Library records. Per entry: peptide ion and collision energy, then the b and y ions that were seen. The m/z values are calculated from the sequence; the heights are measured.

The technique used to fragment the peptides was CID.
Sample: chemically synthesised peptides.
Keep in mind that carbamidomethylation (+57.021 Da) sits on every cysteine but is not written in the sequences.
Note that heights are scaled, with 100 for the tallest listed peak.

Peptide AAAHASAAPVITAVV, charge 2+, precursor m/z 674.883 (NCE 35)
389.239 / 2.0 [y4]
480.767 / 2.0 [b11++]
502.324 / 1.0 [y5]
531.291 / 5.0 [b12++]
566.809 / 34.0 [b13++]
616.343 / 100.0 [b14++]
651.321 / 4.0 [b8]
698.445 / 3.0 [y7]
847.442 / 2.0 [b10]
960.526 / 5.0 [b11]
1061.574 / 1.0 [b12]
1132.611 / 4.0 [b13]

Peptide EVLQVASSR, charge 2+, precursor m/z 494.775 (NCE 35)
175.119 / 5.0 [y1]
210.614 / 4.0 [y4++]
229.118 / 10.0 [b2]
262.151 / 14.0 [y2]
324.177 / 26.0 [y6++]
342.202 / 6.0 [b3]
349.183 / 52.0 [y3]
380.719 / 32.0 [y7++]
420.220 / 100.0 [y4]
470.261 / 8.0 [b4]
519.289 / 67.0 [y5]
569.329 / 14.0 [b5]
640.366 / 10.0 [b6]
647.347 / 24.0 [y6]
727.398 / 3.0 [b7]
760.431 / 25.0 [y7]
814.430 / 4.0 [b8]

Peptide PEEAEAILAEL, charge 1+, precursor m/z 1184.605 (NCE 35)
356.145 / 4.0 [b3]
427.182 / 8.0 [b4]
556.225 / 10.0 [b5]
627.262 / 18.0 [b6]
740.346 / 47.0 [b7]
853.430 / 43.0 [b8]
924.467 / 62.0 [b9]
1053.510 / 100.0 [b10]

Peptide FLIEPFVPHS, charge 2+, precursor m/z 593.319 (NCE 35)
243.109 / 11.0 [y2]
261.160 / 36.0 [b2]
340.162 / 17.0 [y3]
342.179 / 15.0 [y6++]
374.244 / 17.0 [b3]
439.230 / 4.0 [y4]
463.243 / 14.0 [y8++]
503.286 / 50.0 [b4]
519.785 / 2.0 [y9++]
540.797 / 8.0 [b9++]
586.298 / 1.0 [y5]
683.351 / 100.0 [y6]
747.408 / 3.0 [b6]
812.394 / 33.0 [y7]
846.476 / 13.0 [b7]
925.478 / 44.0 [y8]

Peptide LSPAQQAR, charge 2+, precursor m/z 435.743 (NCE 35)
201.123 / 4.0 [b2]
335.685 / 100.0 [y6++]
379.201 / 3.0 [y7++]
502.273 / 2.0 [y4]
670.363 / 12.0 [y6]

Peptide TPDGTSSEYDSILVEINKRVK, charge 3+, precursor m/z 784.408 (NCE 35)
314.135 / 4.0 [b3]
371.156 / 6.0 [b4]
379.256 / 2.0 [y6++]
402.282 / 3.0 [y3]
443.777 / 4.0 [y7++]
472.204 / 4.0 [b5]
493.311 / 4.0 [y8++]
530.377 / 3.0 [y4]
549.853 / 3.0 [y9++]
559.236 / 3.0 [b6]
606.395 / 2.0 [y10++]
644.420 / 10.0 [y5]
646.268 / 2.0 [b7]
649.911 / 14.0 [y11++]
707.425 / 15.0 [y12++]
757.504 / 18.0 [y6]
775.310 / 15.0 [b8]
788.956 / 7.0 [y13++]
853.478 / 22.0 [y14++]
886.547 / 19.0 [y7]
896.994 / 49.0 [y15++]
938.374 / 2.0 [b9]
940.510 / 100.0 [y16++]
975.471 / 2.0 [b18++]
985.615 / 10.0 [y8]
991.034 / 37.0 [y17++]
1019.544 / 75.0 [y18++]
1053.401 / 9.0 [b10]
1077.058 / 51.0 [y19++]
1098.699 / 11.0 [y9]
1103.055 / 7.0 [b20++]
1125.584 / 5.0 [y20++]
1140.433 / 4.0 [b11]
1253.517 / 3.0 [b12]
1298.815 / 3.0 [y11]
1366.601 / 2.0 [b13]
1594.712 / 1.0 [b15]

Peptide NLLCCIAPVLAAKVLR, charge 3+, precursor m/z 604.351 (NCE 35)
228.134 / 6.0 [b2]
341.218 / 10.0 [b3]
483.827 / 3.0 [y9++]
501.249 / 3.0 [b4]
519.345 / 10.0 [y10++]
575.887 / 4.0 [y11++]
655.902 / 15.0 [y12++]
735.918 / 50.0 [y13++]
774.364 / 1.0 [b6]
792.460 / 100.0 [y14++]
966.646 / 1.0 [y9]

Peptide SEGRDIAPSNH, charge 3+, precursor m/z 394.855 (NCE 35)
156.077 / 2.0 [y1]
217.082 / 9.0 [b2]
227.606 / 45.0 [y4++]
263.124 / 9.0 [y5++]
274.103 / 1.0 [b3]
329.661 / 8.0 [b6++]
357.152 / 5.0 [y3]
365.180 / 67.0 [b7++]
377.180 / 7.0 [y7++]
413.706 / 2.0 [b8++]
454.204 / 100.0 [y4]
455.230 / 19.0 [y8++]
483.741 / 52.0 [y9++]
514.244 / 1.0 [b10++]
525.242 / 7.0 [y5]
545.231 / 1.0 [b5]
548.263 / 3.0 [y10++]
658.315 / 6.0 [b6]
729.353 / 16.0 [b7]

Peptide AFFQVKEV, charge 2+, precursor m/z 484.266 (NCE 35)
219.113 / 40.0 [b2]
247.129 / 16.0 [y2]
361.205 / 3.0 [b6++]
366.181 / 22.0 [b3]
375.224 / 100.0 [y3]
425.727 / 42.0 [b7++]
448.747 / 7.0 [y7++]
474.292 / 45.0 [y4]
494.240 / 7.0 [b4]
593.308 / 61.0 [b5]
602.351 / 36.0 [y5]
721.403 / 31.0 [b6]
749.419 / 100.0 [y6]
850.446 / 79.0 [b7]

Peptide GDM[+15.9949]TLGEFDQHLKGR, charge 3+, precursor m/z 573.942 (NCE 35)
320.091 / 3.0 [b3]
360.235 / 2.0 [y3]
369.722 / 3.0 [y6++]
421.139 / 3.0 [b4]
427.236 / 3.0 [y7++]
473.319 / 1.0 [y4]
500.770 / 7.0 [y8++]
534.223 / 10.0 [b5]
565.291 / 11.0 [y9++]
593.802 / 100.0 [y10++]
650.344 / 30.0 [y11++]
700.868 / 32.0 [y12++]
774.385 / 6.0 [y13++]

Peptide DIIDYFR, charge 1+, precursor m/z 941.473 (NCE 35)
322.187 / 2.0 [y2]
342.202 / 2.0 [b3]
457.229 / 6.0 [b4]
485.251 / 87.0 [y3]
600.278 / 7.0 [y4]
620.293 / 3.0 [b5]
713.362 / 15.0 [y5]
767.361 / 2.0 [b6]
826.446 / 100.0 [y6]

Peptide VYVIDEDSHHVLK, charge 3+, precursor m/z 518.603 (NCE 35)
260.197 / 1.0 [y2]
263.139 / 9.0 [b2]
362.207 / 1.0 [b3]
475.292 / 5.0 [b4]
496.324 / 1.0 [y4]
596.801 / 19.0 [y10++]
598.273 / 3.0 [b10++]
646.336 / 100.0 [y11++]
647.807 / 26.0 [b11++]
727.867 / 18.0 [y12++]